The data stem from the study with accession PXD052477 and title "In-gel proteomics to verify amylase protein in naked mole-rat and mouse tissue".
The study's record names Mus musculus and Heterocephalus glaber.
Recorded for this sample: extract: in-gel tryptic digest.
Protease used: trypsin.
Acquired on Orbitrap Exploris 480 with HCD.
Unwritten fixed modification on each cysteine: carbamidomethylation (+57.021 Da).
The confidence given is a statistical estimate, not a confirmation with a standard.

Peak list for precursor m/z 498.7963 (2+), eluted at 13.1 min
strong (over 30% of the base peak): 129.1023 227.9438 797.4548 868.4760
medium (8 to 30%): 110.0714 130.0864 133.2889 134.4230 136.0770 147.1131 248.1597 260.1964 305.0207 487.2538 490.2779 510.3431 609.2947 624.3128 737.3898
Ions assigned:
| m/z | ion |
|---|---|
| 129.1023 | y1-18 |
| 868.4760 | y8 |
| 797.4548 | y7 |
| 624.3128 | b6 |
| 147.1131 | y1 |
| 737.3898 | b7 |
| 260.1964 | y2 |
| 490.2779 | prec-17^2 |
| 130.0864 | y1-17 |
| 110.0714 | imm H |
| 510.3431 | y4 |
| 487.2538 | b5 |
Possible peptides:
* KATADHLIK | firm
PTMs: none
Calculated mass: 995.5764 Da
Observed mass: 995.578 Da
Stretches of unproven order: T3-D5